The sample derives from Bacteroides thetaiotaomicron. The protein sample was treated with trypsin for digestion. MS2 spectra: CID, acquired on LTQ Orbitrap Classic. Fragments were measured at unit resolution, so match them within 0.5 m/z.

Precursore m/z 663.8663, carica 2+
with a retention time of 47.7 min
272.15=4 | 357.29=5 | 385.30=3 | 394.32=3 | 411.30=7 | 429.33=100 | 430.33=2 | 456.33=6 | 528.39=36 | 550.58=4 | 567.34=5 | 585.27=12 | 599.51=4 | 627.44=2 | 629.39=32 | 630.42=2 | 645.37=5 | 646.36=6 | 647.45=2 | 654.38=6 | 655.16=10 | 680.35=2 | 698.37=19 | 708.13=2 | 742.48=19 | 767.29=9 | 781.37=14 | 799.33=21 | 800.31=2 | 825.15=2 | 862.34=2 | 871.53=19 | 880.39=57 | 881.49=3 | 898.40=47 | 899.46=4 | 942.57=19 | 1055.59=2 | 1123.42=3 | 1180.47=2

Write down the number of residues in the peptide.
13 residues long.

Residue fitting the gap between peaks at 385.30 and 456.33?
Observed difference: 71.03. Matching residue: alanine (A). Residue mass: 71.04.

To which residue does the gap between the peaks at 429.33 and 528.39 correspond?
It works out to 99.06, which fits valine (V) (residue mass 99.07).

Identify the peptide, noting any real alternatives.
VGDIAEITVPQGK
Estimated confidence: confident, 99%

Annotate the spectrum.
| m/z | ion |
|---|---|
| 429.33 | y4 |
| 528.39 | y5 |
| 629.39 | y6 |
| 742.48 | y7 |
| 871.53 | y8 |
| 942.57 | y9 |
| 1055.59 | y10 |
| 272.15 | b3 |
| 385.30 | b4 |
| 456.33 | b5 |
| 585.27 | b6 |
| 698.37 | b7 |
| 799.33 | b8 |
| 898.40 | b9 |
| 411.30 | y4-H2O |
| 567.34 | b6-H2O |
| 680.35 | b7-H2O |
| 781.37 | b8-H2O |
| 357.29 | a4 |
| 655.16 | precursor-H2O^2+ |
| 430.33 | y4 M+1 |
| 630.42 | y6 M+1 |
| 800.31 | b8 M+1 |
| 899.46 | b9 M+1 |

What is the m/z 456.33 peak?
The annotation at m/z 456.33 is b5, which stands for the first 5 residues (VGDIA), charge 1+.

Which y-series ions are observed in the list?
y4, y5, y6, y7, y8, y9 and y10.